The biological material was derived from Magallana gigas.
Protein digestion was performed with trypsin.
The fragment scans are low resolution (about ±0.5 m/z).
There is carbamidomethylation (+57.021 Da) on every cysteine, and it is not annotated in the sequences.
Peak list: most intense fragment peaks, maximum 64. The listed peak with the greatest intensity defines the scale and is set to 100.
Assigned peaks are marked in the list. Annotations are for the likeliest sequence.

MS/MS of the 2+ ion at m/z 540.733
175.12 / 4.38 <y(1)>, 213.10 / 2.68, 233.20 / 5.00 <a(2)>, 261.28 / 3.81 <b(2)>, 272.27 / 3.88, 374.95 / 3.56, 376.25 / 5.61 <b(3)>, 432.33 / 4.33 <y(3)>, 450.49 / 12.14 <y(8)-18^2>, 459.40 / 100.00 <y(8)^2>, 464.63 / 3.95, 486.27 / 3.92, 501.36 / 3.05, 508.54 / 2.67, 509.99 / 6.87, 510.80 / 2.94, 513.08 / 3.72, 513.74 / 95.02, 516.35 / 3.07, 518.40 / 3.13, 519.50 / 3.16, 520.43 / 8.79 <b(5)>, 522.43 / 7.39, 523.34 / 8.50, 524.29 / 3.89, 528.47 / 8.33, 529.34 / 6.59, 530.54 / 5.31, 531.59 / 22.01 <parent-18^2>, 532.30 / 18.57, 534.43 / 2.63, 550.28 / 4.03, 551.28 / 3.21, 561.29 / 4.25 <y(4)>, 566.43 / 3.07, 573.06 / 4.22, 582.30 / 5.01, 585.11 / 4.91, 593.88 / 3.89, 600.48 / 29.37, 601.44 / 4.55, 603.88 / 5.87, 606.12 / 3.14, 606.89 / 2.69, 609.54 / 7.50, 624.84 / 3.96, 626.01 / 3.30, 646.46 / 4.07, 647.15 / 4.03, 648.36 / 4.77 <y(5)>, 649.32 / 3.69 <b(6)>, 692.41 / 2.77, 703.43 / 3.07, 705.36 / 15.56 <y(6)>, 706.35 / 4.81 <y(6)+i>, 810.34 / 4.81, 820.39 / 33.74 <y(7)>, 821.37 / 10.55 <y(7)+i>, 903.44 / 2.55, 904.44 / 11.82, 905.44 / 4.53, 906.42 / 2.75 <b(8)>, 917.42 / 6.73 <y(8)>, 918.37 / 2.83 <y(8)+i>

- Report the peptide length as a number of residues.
  9 residues long.

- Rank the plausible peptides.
  YPDGSEQER
Probability correct: 99%

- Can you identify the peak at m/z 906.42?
  That's b(8) at m/z 906.42, in other words the first 8 residues (YPDGSEQE), charge 1+.

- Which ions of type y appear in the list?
  y1, y3, y4, y5, y6, y7 and y8.